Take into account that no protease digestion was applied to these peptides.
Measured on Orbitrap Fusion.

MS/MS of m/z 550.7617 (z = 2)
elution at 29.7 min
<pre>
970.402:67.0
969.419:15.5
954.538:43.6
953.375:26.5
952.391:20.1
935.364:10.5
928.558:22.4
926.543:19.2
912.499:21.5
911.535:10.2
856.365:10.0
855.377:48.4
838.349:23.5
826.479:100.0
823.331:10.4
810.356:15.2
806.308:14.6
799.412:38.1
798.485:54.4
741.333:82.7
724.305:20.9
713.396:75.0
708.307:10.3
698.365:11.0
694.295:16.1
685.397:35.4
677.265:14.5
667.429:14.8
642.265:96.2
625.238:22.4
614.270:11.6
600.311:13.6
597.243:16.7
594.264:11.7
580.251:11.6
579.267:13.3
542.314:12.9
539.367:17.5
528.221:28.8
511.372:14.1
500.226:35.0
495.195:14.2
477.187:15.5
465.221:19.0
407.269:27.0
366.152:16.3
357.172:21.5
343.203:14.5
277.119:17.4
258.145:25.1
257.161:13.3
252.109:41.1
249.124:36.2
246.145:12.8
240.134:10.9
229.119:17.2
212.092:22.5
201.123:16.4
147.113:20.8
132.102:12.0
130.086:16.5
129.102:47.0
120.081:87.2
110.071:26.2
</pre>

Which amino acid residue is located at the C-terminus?
L/I = leucine or isoleucine.

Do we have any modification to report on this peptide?
The answer is no.

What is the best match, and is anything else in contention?
#1 FENHNVNNI (confidence 99%)

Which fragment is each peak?
immonium H 110.071
immonium F 120.081
y1+ 132.102
y2-NH3+ 229.119
y2+ 246.145
a2+ 249.124
b2+ 277.119
internal-NHN 366.152
internal-NHNV 465.221
internal-ENHN 495.195
a4+ 500.226
b4+ 528.221
a5+ 614.270
b5-NH3+ 625.238
b5+ 642.265
b6-NH3+ 724.305
b6+ 741.333
b7-NH3+ 838.349
b7+ 855.377
b8-NH3+ 952.391
b8+ 969.419
Probably mixed in: ATDVRGIIQK/2 at m/z 550.83, with y1+ 147.113, b6+ 600.311, b7+ 713.396, b8+ 826.479, y8+ 928.558, b9+ 954.538